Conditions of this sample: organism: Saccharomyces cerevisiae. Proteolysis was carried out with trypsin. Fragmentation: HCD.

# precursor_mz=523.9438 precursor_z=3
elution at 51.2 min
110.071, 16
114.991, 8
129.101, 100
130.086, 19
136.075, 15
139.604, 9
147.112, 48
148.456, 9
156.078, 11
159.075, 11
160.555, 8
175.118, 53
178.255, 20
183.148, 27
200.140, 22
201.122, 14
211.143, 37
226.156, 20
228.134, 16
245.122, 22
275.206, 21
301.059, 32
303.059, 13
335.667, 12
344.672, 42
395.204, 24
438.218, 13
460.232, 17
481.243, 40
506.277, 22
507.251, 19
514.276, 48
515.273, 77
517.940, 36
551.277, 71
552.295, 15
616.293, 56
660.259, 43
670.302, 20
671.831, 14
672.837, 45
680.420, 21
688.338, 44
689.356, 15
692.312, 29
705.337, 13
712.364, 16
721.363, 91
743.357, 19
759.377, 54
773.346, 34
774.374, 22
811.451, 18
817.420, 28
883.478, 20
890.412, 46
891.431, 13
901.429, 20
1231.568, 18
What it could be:
1. KPIGGNIMAHSSTTR (confident, 99%)
PTMs: none
Share of listed intensity explained: 48%
Cleavages seen: 8 of 14
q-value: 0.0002
Observed mass: 1568.810 Da
Annotation: 110.071 [Imm-H], 175.118 [y1+], 183.148 [internal PI-CO], 200.140 [internal NI-CO], 211.143 [internal PI], 226.156 [b2+], 228.134 [internal NI], 335.667 [y6-H2O++], 344.672 [y6++], 481.243 [y14+++], 517.940 [prec-H2O+++], 551.277 [y5+], 616.293 [y12++], 672.837 [y13++], 680.420 [b7+], 688.338 [y6+], 689.356 [b14-H2O++], 712.364 [y14-H2O++], 721.363 [y14++], 759.377 [y7+], 811.451 [b8+], 890.412 [y8+], 1231.568 [y12+]